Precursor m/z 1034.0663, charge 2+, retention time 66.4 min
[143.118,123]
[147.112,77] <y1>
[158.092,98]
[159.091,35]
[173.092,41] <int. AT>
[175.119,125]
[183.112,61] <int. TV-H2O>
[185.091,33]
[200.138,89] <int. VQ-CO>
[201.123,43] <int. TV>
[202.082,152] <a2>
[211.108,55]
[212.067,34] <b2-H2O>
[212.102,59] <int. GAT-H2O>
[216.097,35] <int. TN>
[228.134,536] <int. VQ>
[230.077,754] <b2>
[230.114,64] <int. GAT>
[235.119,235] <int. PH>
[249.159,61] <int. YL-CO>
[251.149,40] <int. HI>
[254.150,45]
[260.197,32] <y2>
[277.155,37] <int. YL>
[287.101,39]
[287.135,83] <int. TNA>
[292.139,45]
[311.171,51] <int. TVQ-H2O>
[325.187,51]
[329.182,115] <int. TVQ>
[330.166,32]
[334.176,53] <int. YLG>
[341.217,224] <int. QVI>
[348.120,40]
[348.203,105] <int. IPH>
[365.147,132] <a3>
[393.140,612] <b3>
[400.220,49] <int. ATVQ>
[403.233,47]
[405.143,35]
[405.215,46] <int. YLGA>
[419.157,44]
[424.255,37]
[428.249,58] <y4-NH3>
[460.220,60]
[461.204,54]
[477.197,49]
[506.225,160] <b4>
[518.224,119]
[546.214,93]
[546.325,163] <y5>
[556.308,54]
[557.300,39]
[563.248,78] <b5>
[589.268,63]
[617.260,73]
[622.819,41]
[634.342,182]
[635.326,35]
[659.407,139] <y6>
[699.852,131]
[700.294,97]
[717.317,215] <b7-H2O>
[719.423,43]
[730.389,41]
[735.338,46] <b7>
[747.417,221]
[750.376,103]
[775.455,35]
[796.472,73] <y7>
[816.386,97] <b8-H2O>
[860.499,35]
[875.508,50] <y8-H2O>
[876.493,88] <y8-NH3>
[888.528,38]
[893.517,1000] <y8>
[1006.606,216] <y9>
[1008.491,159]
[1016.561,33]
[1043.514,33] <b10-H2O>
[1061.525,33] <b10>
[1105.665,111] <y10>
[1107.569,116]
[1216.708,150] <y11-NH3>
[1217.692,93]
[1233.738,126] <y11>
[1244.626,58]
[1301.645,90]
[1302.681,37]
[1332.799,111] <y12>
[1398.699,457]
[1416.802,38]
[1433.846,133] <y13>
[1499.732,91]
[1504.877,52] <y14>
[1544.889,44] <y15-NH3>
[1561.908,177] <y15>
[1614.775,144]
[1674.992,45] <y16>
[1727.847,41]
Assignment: [+57.0215]-GDYLGATVQVIPHITNAIK, 70%
Observed mass: 2066.118 Da

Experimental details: Sample origin: Escherichia coli. Enzyme used for proteolysis: trypsin. MS instrument: Q Exactive | fragmentation: HCD.